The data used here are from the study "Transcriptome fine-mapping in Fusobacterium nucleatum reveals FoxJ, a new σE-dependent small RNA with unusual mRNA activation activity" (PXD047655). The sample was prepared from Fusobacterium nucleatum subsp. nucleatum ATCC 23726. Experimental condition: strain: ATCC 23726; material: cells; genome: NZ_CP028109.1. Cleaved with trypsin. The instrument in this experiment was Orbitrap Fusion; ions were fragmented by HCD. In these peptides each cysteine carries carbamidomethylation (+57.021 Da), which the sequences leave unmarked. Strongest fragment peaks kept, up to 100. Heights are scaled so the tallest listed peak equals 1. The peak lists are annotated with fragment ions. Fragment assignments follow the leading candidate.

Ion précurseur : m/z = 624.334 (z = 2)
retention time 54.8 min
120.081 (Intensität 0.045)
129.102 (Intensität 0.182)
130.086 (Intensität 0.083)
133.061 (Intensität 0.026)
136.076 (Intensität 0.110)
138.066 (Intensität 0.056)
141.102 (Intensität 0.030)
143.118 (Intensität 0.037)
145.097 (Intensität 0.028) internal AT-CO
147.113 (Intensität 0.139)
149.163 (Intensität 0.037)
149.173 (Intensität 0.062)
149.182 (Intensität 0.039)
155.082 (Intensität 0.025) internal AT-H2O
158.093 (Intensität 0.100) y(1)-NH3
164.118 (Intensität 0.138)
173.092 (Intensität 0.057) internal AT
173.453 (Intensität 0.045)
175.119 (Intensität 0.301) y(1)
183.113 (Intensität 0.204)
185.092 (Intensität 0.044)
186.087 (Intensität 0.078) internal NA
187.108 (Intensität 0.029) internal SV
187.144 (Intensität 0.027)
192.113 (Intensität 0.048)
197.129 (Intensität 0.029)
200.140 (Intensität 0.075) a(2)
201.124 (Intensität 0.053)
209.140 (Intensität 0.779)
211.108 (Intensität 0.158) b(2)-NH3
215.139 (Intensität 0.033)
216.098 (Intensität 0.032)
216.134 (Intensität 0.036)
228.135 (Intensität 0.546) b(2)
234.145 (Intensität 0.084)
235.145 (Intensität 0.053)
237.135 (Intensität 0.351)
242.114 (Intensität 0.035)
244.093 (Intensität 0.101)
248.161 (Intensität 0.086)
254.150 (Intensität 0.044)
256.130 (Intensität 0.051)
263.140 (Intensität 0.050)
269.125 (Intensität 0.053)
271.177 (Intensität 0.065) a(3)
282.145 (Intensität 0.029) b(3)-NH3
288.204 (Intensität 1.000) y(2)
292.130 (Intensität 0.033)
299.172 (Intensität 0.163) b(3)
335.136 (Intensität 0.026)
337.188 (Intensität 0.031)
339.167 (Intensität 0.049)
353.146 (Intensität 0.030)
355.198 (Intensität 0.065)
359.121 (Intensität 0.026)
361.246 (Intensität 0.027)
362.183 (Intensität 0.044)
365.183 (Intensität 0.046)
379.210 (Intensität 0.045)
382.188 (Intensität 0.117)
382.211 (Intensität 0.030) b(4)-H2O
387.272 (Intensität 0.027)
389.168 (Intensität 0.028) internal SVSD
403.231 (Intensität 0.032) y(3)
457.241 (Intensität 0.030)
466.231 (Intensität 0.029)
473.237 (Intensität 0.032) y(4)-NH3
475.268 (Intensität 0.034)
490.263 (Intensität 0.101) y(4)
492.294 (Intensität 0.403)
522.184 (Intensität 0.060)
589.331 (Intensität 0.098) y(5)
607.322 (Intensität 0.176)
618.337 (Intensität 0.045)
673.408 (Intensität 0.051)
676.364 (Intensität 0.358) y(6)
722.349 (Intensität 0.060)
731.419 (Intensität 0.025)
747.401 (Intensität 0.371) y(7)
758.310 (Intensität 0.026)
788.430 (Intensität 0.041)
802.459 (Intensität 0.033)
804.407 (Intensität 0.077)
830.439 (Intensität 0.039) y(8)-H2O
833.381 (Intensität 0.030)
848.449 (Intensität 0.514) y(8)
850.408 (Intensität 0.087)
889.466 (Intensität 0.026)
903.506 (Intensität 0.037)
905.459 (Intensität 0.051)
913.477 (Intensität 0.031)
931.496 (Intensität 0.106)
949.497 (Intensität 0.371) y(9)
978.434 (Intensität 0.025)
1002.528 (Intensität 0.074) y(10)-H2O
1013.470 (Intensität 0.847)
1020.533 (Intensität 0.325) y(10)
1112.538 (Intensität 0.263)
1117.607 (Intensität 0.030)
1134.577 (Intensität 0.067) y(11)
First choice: LNATTASVSDIR [99%]
Modifications: none
Calculated mass: 1246.6517 Da
Matched intensity: 44%
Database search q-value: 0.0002
From protein: Recombination factor protein RarA (HMPREF0397_0137, D5RAA2)
Position in protein: 79-90
Organism: Fusobacterium nucleatum
Measured neutral mass: 1246.653 Da
Residues the ladder does not order: none
Likely also present: HVYQDDIGFR (2+, m/z 625.30): b(2) at 237.135 | y(3) at 379.210 | y(4) at 492.294 | y(5) at 607.322 | y(6) at 722.349 | b(6) at 758.310 | y(7) at 850.408 | y(8) at 1013.470 | y(9) at 1112.538